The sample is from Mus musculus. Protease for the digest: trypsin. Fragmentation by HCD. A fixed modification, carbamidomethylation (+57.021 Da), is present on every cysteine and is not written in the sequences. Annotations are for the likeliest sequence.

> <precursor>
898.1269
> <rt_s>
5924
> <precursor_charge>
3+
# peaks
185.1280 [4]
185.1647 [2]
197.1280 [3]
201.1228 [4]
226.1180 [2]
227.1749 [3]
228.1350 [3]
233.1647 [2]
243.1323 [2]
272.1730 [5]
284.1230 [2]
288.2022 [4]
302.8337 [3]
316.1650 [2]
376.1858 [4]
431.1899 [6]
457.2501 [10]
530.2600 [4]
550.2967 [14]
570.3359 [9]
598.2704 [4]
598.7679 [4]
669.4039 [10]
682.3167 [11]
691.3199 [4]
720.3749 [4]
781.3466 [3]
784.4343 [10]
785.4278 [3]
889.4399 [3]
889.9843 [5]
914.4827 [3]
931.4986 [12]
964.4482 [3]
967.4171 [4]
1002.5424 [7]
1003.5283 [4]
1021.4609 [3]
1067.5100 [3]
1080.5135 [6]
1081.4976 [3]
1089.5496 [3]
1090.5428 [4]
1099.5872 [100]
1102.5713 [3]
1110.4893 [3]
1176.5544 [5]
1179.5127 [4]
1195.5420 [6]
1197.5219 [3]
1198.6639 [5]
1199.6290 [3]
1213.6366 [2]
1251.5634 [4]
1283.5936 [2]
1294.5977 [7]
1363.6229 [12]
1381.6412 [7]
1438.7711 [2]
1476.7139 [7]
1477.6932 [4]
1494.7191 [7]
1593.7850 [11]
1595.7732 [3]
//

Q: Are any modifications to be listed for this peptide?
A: The answer is no.

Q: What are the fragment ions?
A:
ion	m/z
b(2)	185.1280
int VP	197.1280
int SL	201.1228
int QP	226.1180
y(2)	272.1730
int PAF	316.1650
int PAFD	431.1899
y(4)	457.2501
int PAFDV	530.2600
y(10)++	550.2967
y(5)	570.3359
b(11)++	598.2704
b(11)++ iso1	598.7679
y(6)	669.4039
b(13)-H2O++	682.3167
b(13)++	691.3199
b(8)	781.3466
y(7)	784.4343
y(8)-NH3	914.4827
y(8)	931.4986
b(9)	967.4171
y(9)	1002.5424
b(10)	1080.5135
y(10)	1099.5872
b(11)	1195.5420
y(11)	1198.6639
b(12)	1294.5977
b(13)-H2O	1363.6229
b(13)	1381.6412
b(14)-H2O	1476.7139
b(14)	1494.7191
b(15)	1593.7850

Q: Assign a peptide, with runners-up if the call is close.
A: LASADGEHWIDVSLVPAFDVLGQPR
Confidence in the match: high
Could also be: nothing close

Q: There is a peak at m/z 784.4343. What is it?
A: m/z 784.4343 represents y(7), namely the last 7 residues (DVLGQPR), charge 1+.